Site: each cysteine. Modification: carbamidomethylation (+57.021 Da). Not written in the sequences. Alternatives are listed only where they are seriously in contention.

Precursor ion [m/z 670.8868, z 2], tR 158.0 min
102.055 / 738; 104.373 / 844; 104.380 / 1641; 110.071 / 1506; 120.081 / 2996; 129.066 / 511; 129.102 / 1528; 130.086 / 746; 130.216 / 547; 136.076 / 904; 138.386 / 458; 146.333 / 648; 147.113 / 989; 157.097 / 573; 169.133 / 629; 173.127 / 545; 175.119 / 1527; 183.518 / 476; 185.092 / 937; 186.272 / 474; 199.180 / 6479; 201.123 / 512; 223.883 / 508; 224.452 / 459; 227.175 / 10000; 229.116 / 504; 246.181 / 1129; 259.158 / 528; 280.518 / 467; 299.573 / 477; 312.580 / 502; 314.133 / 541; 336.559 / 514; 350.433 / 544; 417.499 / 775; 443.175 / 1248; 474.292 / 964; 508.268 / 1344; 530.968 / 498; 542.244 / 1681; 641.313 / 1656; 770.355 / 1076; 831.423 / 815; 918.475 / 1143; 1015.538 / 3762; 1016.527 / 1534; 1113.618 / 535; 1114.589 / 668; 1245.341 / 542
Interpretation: ILVPSEEVVEVK
Est. probability: 99%
PTMs: none
Calculated monoisotopic mass: 1339.7599 Da
Error: -0.6 ppm
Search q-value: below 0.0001
Source protein: Transcription termination/antitermination protein NusG (nusG, A0ABR4RGF2)
Organism: Bordetella bronchiseptica
Precursor neutral mass: 1339.759 Da
Stretches of unproven order: S5-V8, V9-E10
Ions assigned: 227.175 is b_2; 199.180 is a_2; 1015.538 is y_9; 542.244 is internal PSEEV; 641.313 is internal PSEEVV; 129.102 is y_1-H2O; 508.268 is y_9 2+; 443.175 is internal PSEE; 918.475 is y_8; 246.181 is y_2; 147.113 is y_1; 474.292 is y_4; 185.092 is internal PS; 130.086 is y_1-NH3; 102.055 is Imm-E; 1114.589 is y_10; 157.097 is internal PS-CO; 314.133 is internal PSE; 201.123 is internal EV-CO; 229.116 is internal EV

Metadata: Organism of origin: Bordetella bronchiseptica. Digestion protease: trypsin. Spectrometer: Q Exactive.